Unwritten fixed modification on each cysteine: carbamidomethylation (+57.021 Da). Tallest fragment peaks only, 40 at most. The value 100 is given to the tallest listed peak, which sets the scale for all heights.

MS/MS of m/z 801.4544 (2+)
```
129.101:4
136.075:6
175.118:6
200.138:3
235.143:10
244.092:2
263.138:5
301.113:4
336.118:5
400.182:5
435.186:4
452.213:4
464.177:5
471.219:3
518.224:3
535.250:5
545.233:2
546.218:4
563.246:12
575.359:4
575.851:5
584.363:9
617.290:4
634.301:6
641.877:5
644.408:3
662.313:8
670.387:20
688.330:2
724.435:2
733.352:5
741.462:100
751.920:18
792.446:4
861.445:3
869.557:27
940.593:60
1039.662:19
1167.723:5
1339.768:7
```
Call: VYGDQVAKPGSIIVR
Match confidence: near certain, 99%
PTMs: none
Elemental formula: C72H120N20O21
Calculated mass: 1600.8937 Da
Precursor mass error: +0.3 ppm
Matched intensity: 93%
Cleavages seen: 10 of 14
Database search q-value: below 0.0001
Taxon: Pisum sativum
Annotation: 136.075 -> Imm-Y; 175.118 -> y1; 200.138 -> internal AK; 235.143 -> a2; 244.092 -> internal DQ; 263.138 -> b2; 301.113 -> internal GDQ; 336.118 -> internal YGD; 400.182 -> internal GDQV; 435.186 -> b4; 464.177 -> internal YGDQ; 535.250 -> a5; 545.233 -> b5-H2O; 546.218 -> b5-NH3; 563.246 -> b5; 575.359 -> y11-H2O++; 575.851 -> y11-NH3++; 584.363 -> y11++; 641.877 -> y12++; 644.408 -> y6; 662.313 -> b6; 670.387 -> y13++; 724.435 -> y7-NH3; 733.352 -> b7; 741.462 -> y7; 751.920 -> y14++; 792.446 -> precursor-H2O++; 861.445 -> b8; 869.557 -> y8; 940.593 -> y9; 1039.662 -> y10; 1167.723 -> y11; 1339.768 -> y13

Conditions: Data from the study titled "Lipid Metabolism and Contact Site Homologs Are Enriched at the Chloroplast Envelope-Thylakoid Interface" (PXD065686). The analysed material came from Lathyrus oleraceus. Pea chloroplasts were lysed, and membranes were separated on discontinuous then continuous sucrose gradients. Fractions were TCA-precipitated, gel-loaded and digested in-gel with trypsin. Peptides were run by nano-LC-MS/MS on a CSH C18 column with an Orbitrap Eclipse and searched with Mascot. Experimental condition: material: chloroplast membrane fraction; extract: sucrose gradient membrane fraction, in-gel tryptic digest. The protease here was trypsin. The experiment used Orbitrap Eclipse as its mass spectrometer.